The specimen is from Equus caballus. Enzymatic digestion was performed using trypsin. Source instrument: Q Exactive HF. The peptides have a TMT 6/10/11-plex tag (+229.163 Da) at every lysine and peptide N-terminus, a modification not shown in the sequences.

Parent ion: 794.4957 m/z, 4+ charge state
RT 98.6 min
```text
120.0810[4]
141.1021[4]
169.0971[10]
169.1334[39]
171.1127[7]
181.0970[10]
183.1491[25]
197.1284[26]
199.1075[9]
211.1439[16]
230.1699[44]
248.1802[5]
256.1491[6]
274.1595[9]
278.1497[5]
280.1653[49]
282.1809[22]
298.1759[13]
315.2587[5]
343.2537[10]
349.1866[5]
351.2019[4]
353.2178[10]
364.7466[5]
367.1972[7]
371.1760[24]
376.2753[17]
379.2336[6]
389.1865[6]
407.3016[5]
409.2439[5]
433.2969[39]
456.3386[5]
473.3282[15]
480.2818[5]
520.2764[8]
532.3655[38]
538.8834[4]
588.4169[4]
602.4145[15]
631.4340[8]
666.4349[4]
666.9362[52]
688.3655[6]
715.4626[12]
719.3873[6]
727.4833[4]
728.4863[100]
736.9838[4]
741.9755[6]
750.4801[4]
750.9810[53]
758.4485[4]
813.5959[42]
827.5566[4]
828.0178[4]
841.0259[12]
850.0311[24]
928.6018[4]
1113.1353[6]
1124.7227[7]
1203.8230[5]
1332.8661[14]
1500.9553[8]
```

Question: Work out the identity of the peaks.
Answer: 376.2753 [y1 +K]; 433.2969 [y2 +G]; 532.3655 [y3 +V]; 631.4340 [y4 +V]; 728.4863 [y5 +P]; 364.7466 [y5^2]; 827.5566 [y6 +V]; 928.6018 [y7 +T]; 1124.7227 [y9 +PV]; 343.2537 [b1 +I]; 456.3386 [b2 +I]; 813.5959 [b3 +K]; 407.3016 [b3^2]; 1203.8230 [b7]; 602.4145 [b7^2]; 1332.8661 [b8 +E]; 666.9362 [b8^2]; 715.4626 [b9^2 +P]; 1500.9553 [b10 +A]; 750.9810 [b10^2]; 850.0311 [b12^2 +PT]; 741.9755 [b10-H2O^2]; 841.0259 [b12-H2O^2]; 315.2587 [a1]; 141.1021 [internal-PA-CO]; 169.0971 [internal-PA]; 169.1334 [internal-PV-CO]; 171.1127 [internal-PT-CO]; 181.0970 [internal-PT-H2O]; 183.1491 [internal-PI-CO]; 197.1284 [internal-PV]; 199.1075 [internal-PT]; 211.1439 [internal-PI]; 280.1653 [internal-PVT-H2O]; 282.1809 [internal-PIA]; 298.1759 [internal-PVT]; 353.2178 [internal-PIAA]; 367.1972 [internal-PAPT]; 409.2439 [internal-PTPI]; 480.2818 [internal-PTPIA]; 520.2764 [internal-PPPVE]; 230.1699 [intact tag]

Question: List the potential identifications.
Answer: IIKPPPVEPAPTPIAAPVTVPVVGK
Chance of being right: 99%